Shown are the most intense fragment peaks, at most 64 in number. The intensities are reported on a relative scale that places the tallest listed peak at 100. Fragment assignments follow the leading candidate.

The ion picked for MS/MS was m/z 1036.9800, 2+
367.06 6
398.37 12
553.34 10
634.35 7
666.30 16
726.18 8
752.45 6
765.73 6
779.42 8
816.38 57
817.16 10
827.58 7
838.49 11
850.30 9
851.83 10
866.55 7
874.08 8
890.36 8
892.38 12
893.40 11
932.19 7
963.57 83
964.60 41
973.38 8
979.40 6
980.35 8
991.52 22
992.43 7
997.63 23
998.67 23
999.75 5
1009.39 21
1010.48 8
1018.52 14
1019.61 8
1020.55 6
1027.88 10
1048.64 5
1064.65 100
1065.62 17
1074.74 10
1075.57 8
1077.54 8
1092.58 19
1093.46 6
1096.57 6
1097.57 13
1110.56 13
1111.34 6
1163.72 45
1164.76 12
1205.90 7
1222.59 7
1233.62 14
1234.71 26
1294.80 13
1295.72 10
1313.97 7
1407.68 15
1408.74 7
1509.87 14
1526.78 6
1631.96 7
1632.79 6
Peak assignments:
1064.65: y10
963.57: y9
1163.72: y11
964.60: y9 iso1
991.52: b10-H2O
1009.39: b10
1092.58: b11-H2O
1065.62: y10 iso1
666.30: y6
1407.68: b14
1509.87: y14
1294.80: y12
1110.56: b11
1164.76: y11 iso1
892.38: b9-H2O
1027.88: precursor-H2O^2
1295.72: y12 iso1
553.34: y5
1010.48: b10 iso1
779.42: b8
866.55: y8
Shortlist:
1) MAGSGC[+57.0215]TNMVTPTVLDAGYK (confidence 99%)
Mass error: +3.7 ppm
Intensity explained: 53%
Measured neutral mass: 2071.945 Da
Residues whose order the peaks leave open: M1-C6, T7-N8, T13-V14, D16-K20

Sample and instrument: The sample was sourced from Cutibacterium granulosum DSM 20700. Proteins were subjected to digestion with trypsin. Acquisition: CID on Orbitrap Fusion Lumos. Fragment tolerance: 0.5 m/z.